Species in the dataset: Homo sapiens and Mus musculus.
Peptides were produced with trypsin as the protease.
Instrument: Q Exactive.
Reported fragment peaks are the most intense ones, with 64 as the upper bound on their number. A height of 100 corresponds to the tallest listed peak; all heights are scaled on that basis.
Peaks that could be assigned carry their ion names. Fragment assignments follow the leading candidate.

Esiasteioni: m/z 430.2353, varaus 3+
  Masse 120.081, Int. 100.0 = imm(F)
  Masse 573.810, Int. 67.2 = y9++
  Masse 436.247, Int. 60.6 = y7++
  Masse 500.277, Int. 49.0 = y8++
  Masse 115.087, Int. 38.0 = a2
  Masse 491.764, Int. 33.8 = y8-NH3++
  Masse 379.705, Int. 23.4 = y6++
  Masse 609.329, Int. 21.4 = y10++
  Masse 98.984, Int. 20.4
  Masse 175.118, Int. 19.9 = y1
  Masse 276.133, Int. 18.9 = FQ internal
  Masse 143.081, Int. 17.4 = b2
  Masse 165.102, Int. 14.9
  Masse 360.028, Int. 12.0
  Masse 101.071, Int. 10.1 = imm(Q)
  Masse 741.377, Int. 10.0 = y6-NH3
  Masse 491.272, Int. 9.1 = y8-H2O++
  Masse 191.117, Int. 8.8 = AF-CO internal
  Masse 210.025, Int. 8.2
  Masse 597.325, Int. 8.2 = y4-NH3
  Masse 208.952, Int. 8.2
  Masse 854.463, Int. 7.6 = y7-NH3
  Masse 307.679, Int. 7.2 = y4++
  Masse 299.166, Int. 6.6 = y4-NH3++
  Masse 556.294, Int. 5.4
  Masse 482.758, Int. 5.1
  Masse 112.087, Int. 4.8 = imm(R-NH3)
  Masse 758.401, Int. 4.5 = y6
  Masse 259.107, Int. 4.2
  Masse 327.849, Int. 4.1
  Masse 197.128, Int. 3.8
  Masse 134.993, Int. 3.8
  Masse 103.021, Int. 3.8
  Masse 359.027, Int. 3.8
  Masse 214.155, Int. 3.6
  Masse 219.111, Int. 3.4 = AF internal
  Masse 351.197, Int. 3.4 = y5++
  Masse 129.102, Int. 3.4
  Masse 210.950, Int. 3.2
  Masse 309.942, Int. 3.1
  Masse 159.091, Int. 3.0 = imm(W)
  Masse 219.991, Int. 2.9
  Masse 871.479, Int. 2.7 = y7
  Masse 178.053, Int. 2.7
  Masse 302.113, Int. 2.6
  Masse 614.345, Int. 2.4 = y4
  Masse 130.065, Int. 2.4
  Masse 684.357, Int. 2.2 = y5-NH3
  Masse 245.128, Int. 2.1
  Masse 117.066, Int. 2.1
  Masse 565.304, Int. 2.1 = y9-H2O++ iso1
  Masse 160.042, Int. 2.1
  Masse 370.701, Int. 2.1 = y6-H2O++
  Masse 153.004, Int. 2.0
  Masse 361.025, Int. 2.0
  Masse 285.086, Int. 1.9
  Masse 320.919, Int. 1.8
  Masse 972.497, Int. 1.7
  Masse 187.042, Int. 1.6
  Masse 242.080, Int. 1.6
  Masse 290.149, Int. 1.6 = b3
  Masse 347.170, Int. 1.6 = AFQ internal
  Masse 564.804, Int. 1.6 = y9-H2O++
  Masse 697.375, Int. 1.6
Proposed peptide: AAFQLGSPWRR [0.99]
PTMs: none; Theoretical neutral mass: 1287.6836 Da; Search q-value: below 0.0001; Order taken from the database: P8-R10